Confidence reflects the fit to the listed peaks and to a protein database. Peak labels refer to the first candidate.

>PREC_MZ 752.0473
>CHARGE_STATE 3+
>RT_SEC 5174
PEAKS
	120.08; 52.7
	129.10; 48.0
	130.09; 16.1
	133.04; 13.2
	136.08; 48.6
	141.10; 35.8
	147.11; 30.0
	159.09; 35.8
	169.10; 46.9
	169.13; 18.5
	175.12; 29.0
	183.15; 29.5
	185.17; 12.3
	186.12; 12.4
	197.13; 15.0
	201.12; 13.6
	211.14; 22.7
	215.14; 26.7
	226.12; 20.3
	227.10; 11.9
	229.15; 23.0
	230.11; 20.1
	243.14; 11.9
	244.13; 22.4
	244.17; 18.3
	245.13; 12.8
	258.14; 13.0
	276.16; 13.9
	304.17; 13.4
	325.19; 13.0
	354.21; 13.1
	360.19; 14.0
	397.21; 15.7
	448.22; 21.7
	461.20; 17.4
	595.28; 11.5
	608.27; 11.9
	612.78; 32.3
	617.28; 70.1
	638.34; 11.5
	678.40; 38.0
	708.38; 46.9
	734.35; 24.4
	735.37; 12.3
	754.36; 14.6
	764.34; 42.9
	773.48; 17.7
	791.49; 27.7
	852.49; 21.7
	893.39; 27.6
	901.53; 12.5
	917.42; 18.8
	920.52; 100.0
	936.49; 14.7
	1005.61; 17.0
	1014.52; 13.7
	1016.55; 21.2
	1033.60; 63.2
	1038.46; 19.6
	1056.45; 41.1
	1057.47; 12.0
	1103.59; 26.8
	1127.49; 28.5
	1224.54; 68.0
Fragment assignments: y1 (175.12); y11 (1103.59); y10 (1016.55); b11 (1038.46); y7 (773.48); y9 (901.53)
Top candidate: DGSIHAGNASQISDGAAAVLLMR, good, 90%
Bonds covered: 6 of 22
Neutral mass: 2253.120 Da

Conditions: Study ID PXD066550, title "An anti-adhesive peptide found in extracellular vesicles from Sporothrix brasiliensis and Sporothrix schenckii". Material from Sporothrix sp. was analysed. Proteins were subjected to digestion with trypsin. Instrument: Orbitrap Exploris 480 (fragmentation by HCD).